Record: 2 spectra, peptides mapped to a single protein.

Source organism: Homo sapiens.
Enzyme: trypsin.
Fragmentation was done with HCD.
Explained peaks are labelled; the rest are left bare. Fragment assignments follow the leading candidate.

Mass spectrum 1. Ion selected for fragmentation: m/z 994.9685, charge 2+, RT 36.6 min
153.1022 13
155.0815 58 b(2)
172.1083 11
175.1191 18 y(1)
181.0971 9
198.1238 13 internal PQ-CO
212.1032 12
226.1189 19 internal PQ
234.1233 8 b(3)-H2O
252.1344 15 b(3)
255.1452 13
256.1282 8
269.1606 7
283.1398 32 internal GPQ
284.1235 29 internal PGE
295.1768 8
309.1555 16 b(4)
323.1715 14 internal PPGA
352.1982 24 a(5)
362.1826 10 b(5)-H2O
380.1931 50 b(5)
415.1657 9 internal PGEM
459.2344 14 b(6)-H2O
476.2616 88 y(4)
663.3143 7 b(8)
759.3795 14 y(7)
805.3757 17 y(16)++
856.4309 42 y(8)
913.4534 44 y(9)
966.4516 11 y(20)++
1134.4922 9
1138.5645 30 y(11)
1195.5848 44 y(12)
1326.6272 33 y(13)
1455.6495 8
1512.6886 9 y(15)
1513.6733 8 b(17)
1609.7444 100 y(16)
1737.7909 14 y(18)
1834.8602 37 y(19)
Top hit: GPPGAPGEMGPQGPPGEPGFR
Confidence: high

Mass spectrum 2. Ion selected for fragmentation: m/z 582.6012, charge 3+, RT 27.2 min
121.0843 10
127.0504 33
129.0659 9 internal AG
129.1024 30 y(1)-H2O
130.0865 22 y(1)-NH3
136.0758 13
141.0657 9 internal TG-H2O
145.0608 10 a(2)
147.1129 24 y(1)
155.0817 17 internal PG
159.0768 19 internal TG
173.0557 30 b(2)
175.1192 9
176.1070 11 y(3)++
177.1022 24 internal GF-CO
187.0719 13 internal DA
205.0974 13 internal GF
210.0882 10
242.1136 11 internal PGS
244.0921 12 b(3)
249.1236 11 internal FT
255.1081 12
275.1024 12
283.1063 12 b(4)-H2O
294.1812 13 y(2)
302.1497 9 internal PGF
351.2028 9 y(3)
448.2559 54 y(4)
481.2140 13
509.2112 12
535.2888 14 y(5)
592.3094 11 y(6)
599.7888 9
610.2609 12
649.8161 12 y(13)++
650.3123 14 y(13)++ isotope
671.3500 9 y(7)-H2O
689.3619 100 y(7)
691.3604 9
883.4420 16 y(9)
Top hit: GDAGFTGEQGHPGSPGFK
Confidence: high

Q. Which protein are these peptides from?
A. Collagen alpha-2(IV) chain (COL4A2, P08572).